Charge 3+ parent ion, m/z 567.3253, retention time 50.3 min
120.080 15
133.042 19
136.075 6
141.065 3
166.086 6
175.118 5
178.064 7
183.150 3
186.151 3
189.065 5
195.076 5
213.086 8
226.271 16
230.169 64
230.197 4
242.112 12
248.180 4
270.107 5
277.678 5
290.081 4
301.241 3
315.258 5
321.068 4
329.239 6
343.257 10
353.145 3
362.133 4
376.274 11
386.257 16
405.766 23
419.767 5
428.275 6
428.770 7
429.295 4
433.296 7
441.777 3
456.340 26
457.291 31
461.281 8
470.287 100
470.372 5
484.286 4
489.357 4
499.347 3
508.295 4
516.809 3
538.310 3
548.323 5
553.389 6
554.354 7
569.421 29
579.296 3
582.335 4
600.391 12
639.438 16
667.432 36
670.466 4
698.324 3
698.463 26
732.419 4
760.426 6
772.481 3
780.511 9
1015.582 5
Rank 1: [+229.1629]-VGAPLIC[+57.0215]C[+57.0215]E[-18.0106]IK[+229.1629] (probable, 90%)
PTMs: a TMT 6/10/11-plex tag on the N-terminus, carbamidomethylation on C7, carbamidomethylation on C8, dehydration on E9 and a TMT 6/10/11-plex tag on K11
Chemical formula: C70[13C]8H132N16[15N]2O19S2
Monoisotopic mass: 1698.9567 Da
Precursor error: -1.5 ppm
Bond coverage: 10 of 10
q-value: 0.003
Protein match: Long-chain-fatty-acid--CoA ligase 4 (ACSL4, O60488)
Residues: 488-498
Taxon: Homo sapiens
Peak labels:
120.080 15 ?
133.042 19 immonium C(cam)
136.075 6 ?
141.065 3 ?
166.086 6 ?
175.118 5 ?
178.064 7 ?
183.150 3 ?
186.151 3 ?
189.065 5 ?
195.076 5 ?
213.086 8 ?
226.271 16 ?
230.169 64 intact tag
230.197 4 ?
242.112 12 ?
248.180 4 ?
270.107 5 ?
277.678 5 ?
290.081 4 ?
301.241 3 a1
315.258 5 ?
321.068 4 ?
329.239 6 b1
343.257 10 ?
353.145 3 ?
362.133 4 ?
376.274 11 y1
386.257 16 b2
405.766 23 ?
419.767 5 ?
428.275 6 ?
428.770 7 ?
429.295 4 a3
433.296 7 ?
441.777 3 ?
456.340 26 ?
457.291 31 b3
461.281 8 ?
470.287 100 ?
470.372 5 ?
484.286 4 ?
489.357 4 y2
499.347 3 ?
508.295 4 ?
516.809 3 ?
538.310 3 ?
548.323 5 ?
553.389 6 ?
554.354 7 b4
569.421 29 ?
579.296 3 ?
582.335 4 ?
600.391 12 y3
639.438 16 a5
667.432 36 b5
670.466 4 ?
698.324 3 ?
698.463 26 ?
732.419 4 ?
760.426 6 y4
772.481 3 ?
780.511 9 b6
1015.582 5 ?

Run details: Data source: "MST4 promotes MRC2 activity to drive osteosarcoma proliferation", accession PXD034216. Sample organism: Homo sapiens. The study examines how the kinase MST4 drives osteosarcoma cell proliferation. SaOS-2 osteosarcoma cells overexpressing MST4 were compared with empty-vector control cells (three dish replicates each) by TMT-labelled quantitative proteomics, with follow-up PRM validation and siRNA knockdown of candidate proteins. Recorded for this sample: strain: SaOS-2; material: osteosarcoma cells; tmt mix: MST4 overexpression and empty vector control, three replicates each. Protease used: trypsin. Setup: Orbitrap Fusion, HCD.